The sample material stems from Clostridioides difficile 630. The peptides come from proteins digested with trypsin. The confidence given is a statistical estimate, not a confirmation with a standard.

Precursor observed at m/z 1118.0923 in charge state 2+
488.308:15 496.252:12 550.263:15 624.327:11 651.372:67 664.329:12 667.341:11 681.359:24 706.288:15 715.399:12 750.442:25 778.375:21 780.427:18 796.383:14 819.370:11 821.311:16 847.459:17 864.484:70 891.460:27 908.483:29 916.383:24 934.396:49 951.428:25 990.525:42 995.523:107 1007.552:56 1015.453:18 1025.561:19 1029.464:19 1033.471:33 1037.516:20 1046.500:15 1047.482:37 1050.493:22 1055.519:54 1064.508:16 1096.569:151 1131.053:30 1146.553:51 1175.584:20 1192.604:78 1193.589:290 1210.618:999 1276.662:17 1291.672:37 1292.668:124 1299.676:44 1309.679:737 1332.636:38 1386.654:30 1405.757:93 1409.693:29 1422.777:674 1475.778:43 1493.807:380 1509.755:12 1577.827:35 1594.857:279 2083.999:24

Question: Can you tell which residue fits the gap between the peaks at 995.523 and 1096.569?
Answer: A residue mass of 101.048, that of threonine (T), matches the observed gap of 101.046.

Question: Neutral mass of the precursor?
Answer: 2234.170 Da [(m/z − 1.00728) × 2].

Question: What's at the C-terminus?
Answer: Lysine (K).

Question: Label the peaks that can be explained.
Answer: 488.31 [y4], 651.37 [y5 +Y], 750.44 [y6 +V], 864.48 [y7 +N], 995.52 [y8 +M], 1096.57 [y9 +T], 1210.62 [y10 +N], 1309.68 [y11 +V], 1422.78 [y12 +L], 1493.81 [y13 +A], 1594.86 [y14 +T], 1025.56 [b10], 847.46 [y7-NH3], 1192.60 [y10-H2O], 1193.59 [y10-NH3], 1291.67 [y11-H2O], 1292.67 [y11-NH3], 1405.76 [y12-NH3], 1577.83 [y14-NH3], 796.38 [b8-NH3], 908.48 [b9-H2O], 1007.55 [b10-H2O]

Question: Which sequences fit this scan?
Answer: NIEGVQTALVNTMNVYDILK
Probability correct: 99%

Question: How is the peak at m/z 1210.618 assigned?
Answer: mz=1210.618; ion=y10; description=the last 10 residues (NTMNVYDILK), charge 1+

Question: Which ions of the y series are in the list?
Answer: y4, y5, y6, y7, y8, y9, y10, y11, y12, y13 and y14.

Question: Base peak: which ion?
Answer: m/z 1210.618 is due to y10, that is, the last 10 residues (NTMNVYDILK), charge 1+.